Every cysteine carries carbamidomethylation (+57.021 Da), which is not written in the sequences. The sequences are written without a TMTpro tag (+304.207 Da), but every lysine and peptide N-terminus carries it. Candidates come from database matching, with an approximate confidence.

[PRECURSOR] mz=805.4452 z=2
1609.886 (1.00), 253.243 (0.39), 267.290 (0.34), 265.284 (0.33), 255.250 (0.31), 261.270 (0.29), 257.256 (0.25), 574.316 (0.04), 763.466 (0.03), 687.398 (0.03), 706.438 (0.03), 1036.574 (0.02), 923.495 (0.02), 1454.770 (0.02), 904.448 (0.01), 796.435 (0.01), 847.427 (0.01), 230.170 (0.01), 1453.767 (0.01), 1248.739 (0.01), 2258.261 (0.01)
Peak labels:
* 706.438 = y4
* 763.466 = y5
* 923.495 = y6
* 1036.574 = y7
* 574.316 = b3
* 687.398 = b4
* 847.427 = b5
* 904.448 = b6
* 796.435 = prec-H2O(2+)
* 1609.886 = prec
Candidate: GPDICGPGTK (high)
Modified residues: only the fixed ones
Calculated mass: 1608.8791 Da
Mass error: -2.0 ppm
Share of listed intensity explained: 38%
Bonds covered: 4 of 9
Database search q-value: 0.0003
Measured neutral mass: 1608.876 Da
Termini: one end was not made by the enzyme
Stretches of unproven order: G1-D3, P7-K10

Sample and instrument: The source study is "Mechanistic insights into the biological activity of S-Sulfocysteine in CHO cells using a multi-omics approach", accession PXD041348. The sample was obtained from Cricetulus griseus. Cell pellets lysed in RIPA, reduced/alkylated, on-bead trypsin digestion (KingFisher), TMTpro 16plex labeling, mixed, high-pH reversed-phase fractionation; nanoLC on Aurora C18 column with timsTOF Pro in DDA-PASEF positive mode. Protein digestion was performed with trypsin. For these measurements the instrument was timsTOF Pro.